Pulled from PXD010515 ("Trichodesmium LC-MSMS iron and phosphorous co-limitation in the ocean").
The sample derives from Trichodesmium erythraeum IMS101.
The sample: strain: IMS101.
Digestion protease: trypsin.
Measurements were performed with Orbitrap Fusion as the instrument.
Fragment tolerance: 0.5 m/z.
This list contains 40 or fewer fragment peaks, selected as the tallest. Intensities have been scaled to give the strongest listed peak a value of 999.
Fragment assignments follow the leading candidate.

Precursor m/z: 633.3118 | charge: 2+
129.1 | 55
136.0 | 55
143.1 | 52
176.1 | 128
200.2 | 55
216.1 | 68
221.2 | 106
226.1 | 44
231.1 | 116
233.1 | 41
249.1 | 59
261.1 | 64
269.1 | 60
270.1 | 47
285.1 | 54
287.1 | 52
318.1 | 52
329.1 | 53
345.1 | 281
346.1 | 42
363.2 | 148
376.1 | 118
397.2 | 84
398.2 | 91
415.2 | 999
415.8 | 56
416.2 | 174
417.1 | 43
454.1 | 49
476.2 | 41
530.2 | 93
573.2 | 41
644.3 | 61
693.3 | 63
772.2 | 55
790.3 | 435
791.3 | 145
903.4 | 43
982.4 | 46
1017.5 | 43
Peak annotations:
- y2, 261.1
- y3, 318.1
- y4, 415.2
- y5, 530.2
- y6, 693.3
- y7, 790.3
- y8, 903.4
- y9, 1017.5
- b2, 249.1
- b3, 363.2
- b4, 476.2
- b5, 573.2
- y1-H2O, 129.1
- y4-H2O, 397.2
- y4-NH3, 398.2
- b2-H2O, 231.1
- b3-H2O, 345.1
- a2, 221.2
- Imm-Y, 136.0
- y7 isotope, 791.3
ID: FTNLPYDPGNK (prob. 99%)
Chemical formula: C58H84N14O18; Precursor mass error: +0.2 ppm; Bonds covered: 8 of 10; Protein match: Extracellular solute-binding protein, family 1 (Tery_2816, Q110T2); Position in protein: 117-127; Taxon: Trichodesmium erythraeum; Neutral mass: 1264.609 Da